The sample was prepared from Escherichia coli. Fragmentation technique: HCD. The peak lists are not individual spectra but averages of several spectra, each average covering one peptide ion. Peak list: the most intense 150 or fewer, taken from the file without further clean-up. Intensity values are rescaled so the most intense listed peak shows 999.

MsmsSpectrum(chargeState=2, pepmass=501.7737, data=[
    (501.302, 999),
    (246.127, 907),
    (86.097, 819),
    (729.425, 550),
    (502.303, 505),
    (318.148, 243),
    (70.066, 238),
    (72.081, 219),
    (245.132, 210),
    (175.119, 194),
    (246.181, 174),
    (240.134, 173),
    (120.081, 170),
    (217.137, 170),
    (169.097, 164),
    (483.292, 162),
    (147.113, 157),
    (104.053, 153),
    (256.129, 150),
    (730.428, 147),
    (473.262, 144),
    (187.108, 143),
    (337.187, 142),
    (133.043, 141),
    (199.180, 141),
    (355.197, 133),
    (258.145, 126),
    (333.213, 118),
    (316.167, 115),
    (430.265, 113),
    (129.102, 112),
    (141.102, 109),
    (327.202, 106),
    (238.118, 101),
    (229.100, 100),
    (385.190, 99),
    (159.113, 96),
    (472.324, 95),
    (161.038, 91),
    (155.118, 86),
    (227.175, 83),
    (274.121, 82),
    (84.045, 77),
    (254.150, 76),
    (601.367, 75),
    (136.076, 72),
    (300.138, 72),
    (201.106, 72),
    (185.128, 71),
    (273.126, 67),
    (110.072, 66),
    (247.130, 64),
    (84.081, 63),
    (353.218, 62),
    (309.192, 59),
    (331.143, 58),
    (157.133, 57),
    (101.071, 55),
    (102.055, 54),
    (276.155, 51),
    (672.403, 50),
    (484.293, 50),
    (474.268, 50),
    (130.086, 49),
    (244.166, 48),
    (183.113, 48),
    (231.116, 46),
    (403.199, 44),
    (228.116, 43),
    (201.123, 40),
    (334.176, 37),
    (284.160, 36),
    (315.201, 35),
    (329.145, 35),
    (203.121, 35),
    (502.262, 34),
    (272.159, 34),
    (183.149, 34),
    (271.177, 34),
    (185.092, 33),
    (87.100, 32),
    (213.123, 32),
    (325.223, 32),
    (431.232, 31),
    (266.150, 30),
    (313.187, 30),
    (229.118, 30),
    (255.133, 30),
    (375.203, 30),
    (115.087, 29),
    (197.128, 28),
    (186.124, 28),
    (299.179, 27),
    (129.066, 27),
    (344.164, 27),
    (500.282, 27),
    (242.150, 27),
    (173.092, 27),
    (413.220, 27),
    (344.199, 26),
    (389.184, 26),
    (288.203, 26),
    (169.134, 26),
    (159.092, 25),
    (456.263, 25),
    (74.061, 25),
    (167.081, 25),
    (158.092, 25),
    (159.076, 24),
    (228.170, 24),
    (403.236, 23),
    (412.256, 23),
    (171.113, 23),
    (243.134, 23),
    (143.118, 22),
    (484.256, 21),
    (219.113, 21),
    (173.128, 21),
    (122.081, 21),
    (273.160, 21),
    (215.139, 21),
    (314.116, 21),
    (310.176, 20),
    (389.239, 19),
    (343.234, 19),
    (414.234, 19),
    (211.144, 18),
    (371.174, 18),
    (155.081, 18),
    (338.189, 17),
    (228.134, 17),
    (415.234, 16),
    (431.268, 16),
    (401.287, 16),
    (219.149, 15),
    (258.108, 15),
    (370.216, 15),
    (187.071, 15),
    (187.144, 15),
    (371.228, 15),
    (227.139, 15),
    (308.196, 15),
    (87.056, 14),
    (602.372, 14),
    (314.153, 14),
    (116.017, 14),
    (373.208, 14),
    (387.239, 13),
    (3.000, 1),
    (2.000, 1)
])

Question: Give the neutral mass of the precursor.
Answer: 1001.533 Da [(m/z − 1.00728) × 2].

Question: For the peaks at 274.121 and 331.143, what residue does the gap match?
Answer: Gap 57.022: glycine (G), residue mass 57.021.

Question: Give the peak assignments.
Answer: {"246.127": "a2", "86.097": "imm(L/I)", "729.425": "y7", "175.119": "y1", "730.428": "y7 13C", "133.043": "a1", "472.324": "y4", "274.121": "b2", "84.045": "imm(E-H2O)", "601.367": "y5", "247.130": "a2 13C", "331.143": "b3", "102.055": "imm(E)", "672.403": "y6", "329.145": "GAEA internal", "271.177": "y2-NH3", "87.100": "imm(L/I) 13C", "242.150": "IGA internal", "288.203": "y2", "158.092": "y1-NH3", "401.287": "y3", "258.108": "GAE internal", "602.372": "y5 13C"}

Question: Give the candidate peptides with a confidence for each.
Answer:
1) C(+57.02)IGAEALLR	very high, 99%

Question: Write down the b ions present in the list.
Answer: b2 and b3.

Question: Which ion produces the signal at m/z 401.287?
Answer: m/z 401.287 is identified as y3, representing the last 3 residues (LLR), charge 1+.